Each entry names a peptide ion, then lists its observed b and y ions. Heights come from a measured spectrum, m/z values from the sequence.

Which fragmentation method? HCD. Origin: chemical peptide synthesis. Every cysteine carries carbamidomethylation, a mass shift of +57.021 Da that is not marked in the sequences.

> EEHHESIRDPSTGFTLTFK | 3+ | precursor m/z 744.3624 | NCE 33
147.113	100.0 y1
267.109	19.7 b4 2+
294.181	97.2 y2
395.229	53.5 y3
396.151	70.3 b3
508.313	12.1 y4
533.210	13.9 b4
567.252	26.5 b9 2+
785.417	20.0 y14 2+
811.863	9.9 b14 2+
813.451	11.7 y7
849.938	36.6 y15 2+
862.369	26.3 b7
862.387	26.3 b15 2+
918.468	39.0 y16 2+
1098.583	19.4 y10

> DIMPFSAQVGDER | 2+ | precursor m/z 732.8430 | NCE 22
175.119	0.7 y1
229.118	20.4 b2
304.162	4.2 y2
360.159	9.4 b3
457.212	1.4 b4
476.210	5.1 y4
553.267	100.0 y10 2+
575.278	2.7 y5
604.280	1.0 b5
618.788	39.8 y11 2+
675.330	0.8 y12 2+
691.312	1.4 b6
703.337	4.2 y6
762.349	1.2 b7
774.374	4.9 y7
861.406	6.0 y8
890.408	1.2 b8
989.476	1.3 b9
1008.474	3.7 y9
1046.498	0.9 b10
1105.527	45.2 y10
1236.568	3.8 y11

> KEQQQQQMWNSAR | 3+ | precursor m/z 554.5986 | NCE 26
175.119	3.6 y1
246.156	2.9 y2
257.635	0.9 b4 2+
258.145	3.1 b2
317.159	6.7 y5 2+
321.664	12.3 b5 2+
333.188	12.5 y3
382.679	4.0 y6 2+
385.693	23.9 b6 2+
386.203	14.0 b3
447.231	48.2 y4
449.723	21.5 b7 2+
510.738	0.8 y8 2+
514.262	11.9 b4
515.243	9.0 b8 2+
608.282	5.2 b9 2+
633.310	100.0 y5
642.321	16.4 b5
764.351	59.4 y6
767.347	0.9 y12 2+
770.379	13.0 b6
892.409	24.9 y7
898.438	21.7 b7
1020.468	4.1 y8
1029.478	9.9 b8

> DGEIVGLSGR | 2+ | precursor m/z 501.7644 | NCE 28
173.056	11.6 b2
175.119	1.2 y1
232.140	3.2 y2
294.677	1.4 y6 2+
302.098	78.9 b3
319.172	13.3 y3
351.219	2.0 y7 2+
415.182	28.1 b4
415.740	0.2 y8 2+
432.257	8.0 y4
489.278	100.0 y5
514.251	6.1 b5
571.272	1.5 b6
588.346	96.5 y6
684.356	0.8 b7
701.430	31.0 y7
771.388	0.2 b8
830.473	2.0 y8

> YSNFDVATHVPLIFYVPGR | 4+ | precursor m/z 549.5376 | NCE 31
165.100	12.1 y3 2+
175.119	18.6 y1
232.140	4.1 y2
251.103	4.4 b2
329.193	100.0 y3
365.146	3.3 b3
428.262	35.5 y4
512.214	2.8 b4
567.764	2.4 b10 2+
591.325	59.1 y5
627.241	3.6 b5
672.833	2.9 b12 2+
729.375	4.7 b13 2+
738.393	32.8 y6
1134.521	2.5 b10

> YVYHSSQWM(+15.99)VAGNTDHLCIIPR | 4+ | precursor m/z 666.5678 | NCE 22
263.139	2.3 b2
272.172	2.2 y2
433.196	3.2 b7 2+
489.258	2.7 y13 3+
526.235	11.6 b8 2+
538.269	12.2 y14 3+
562.798	2.4 y9 2+
599.753	45.9 b9 2+
648.330	67.0 y11 2+
649.287	25.9 b10 2+
683.848	100.0 y12 2+
733.383	65.4 y13 2+
801.044	9.8 y20 3+
806.900	26.8 y14 2+
865.384	16.5 b7
899.940	3.9 y15 2+
1051.463	7.1 b8
1198.499	3.7 b9

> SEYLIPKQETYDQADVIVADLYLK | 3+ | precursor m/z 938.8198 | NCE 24
147.113	10.3 y1
217.082	15.6 b2
260.197	9.4 y2
380.145	63.2 b3
423.260	13.6 y3
493.229	100.0 b4
536.344	8.4 y4
606.313	54.4 b5
651.371	14.5 y5
722.408	40.8 y6
798.383	4.4 b13 2+
821.477	71.5 y7
833.902	12.4 b14 2+
891.415	12.2 b15 2+
928.470	4.6 y16 2+
934.561	87.5 y8
940.949	10.5 b16 2+
997.491	7.2 b17 2+
1033.629	22.6 y9
1047.026	3.8 b18 2+
1088.562	9.4 b9
1105.073	42.5 y19 2+
1140.057	4.0 b20 2+
1148.656	47.8 y10
1161.615	11.9 y20 2+
1218.157	4.7 y21 2+
1219.693	29.4 y11
1352.673	5.7 b11
1467.700	6.3 b12

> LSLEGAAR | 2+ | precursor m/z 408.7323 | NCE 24
175.119	4.3 y1
201.123	40.4 b2
246.156	2.0 y2
252.132	0.3 y5 2+
308.674	20.6 y6 2+
314.207	2.1 b3
317.193	4.1 y3
352.190	2.0 y7 2+
374.215	69.5 y4
443.250	3.2 b4
503.257	83.4 y5
616.341	100.0 y6
703.373	95.4 y7

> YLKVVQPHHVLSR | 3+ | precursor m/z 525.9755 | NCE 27
175.119	6.6 y1
277.155	10.1 b2
306.185	13.1 y5 2+
374.714	3.8 y6 2+
375.235	4.4 y3
405.250	2.9 b3
423.241	17.0 y7 2+
474.303	8.9 y4
483.282	5.5 b8 2+
487.270	3.3 y8 2+
536.804	34.7 y9 2+
551.811	3.9 b9 2+
586.338	51.3 y10 2+
603.386	2.0 b5
611.362	14.2 y5
650.386	100.0 y11 2+
706.928	12.0 y12 2+
731.445	2.6 b6
748.421	2.3 y6
845.474	16.2 y7
965.557	4.0 b8
1072.601	3.0 y9

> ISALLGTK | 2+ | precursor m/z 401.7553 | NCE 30
147.113	14.8 y1
201.123	19.1 b2
248.160	7.4 y2
272.160	12.5 b3
305.182	22.2 y3
385.245	2.6 b4
418.266	17.2 y4
531.350	12.7 y5
602.387	39.1 y6
689.419	100.0 y7

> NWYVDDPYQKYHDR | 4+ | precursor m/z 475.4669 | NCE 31
175.119	25.6 y1
290.146	3.5 y2
301.130	16.2 b2
359.685	6.7 y5 2+
369.517	59.8 y8 3+
407.860	2.1 y9 3+
423.714	8.5 y6 2+
427.205	15.3 y3
464.193	14.5 b3
505.246	32.4 y7 2+
553.773	100.0 y8 2+
590.268	31.2 y4
611.286	14.7 y9 2+
668.799	41.9 y10 2+
718.334	34.6 y11 2+
846.422	11.5 y6
1009.485	6.3 y7